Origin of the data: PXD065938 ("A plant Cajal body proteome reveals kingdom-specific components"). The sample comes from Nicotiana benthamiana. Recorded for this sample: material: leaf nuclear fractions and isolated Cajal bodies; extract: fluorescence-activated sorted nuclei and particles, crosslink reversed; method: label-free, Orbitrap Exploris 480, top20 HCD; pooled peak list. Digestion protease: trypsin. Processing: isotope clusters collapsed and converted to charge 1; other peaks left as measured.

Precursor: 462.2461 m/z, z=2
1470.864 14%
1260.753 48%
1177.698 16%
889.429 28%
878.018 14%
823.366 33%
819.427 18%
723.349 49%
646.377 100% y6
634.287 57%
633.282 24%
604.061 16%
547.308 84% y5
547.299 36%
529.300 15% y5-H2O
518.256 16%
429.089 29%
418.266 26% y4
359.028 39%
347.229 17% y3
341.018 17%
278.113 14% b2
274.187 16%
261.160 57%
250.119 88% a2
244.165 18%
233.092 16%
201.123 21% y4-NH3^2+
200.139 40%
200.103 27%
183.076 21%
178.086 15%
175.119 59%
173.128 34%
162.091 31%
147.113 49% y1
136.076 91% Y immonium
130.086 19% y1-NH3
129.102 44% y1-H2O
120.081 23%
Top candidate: NYVEASLK
ID confidence: 99%
Could also be: none found
Formula: C41H66N10O14
Monoisotopic mass: 922.4760 Da
Error: +1.8 ppm
Share of listed intensity explained: 41%
Cleavages seen: 5 of 7
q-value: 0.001
Order not fixed by the main ion series: N1-Y2, S6-L7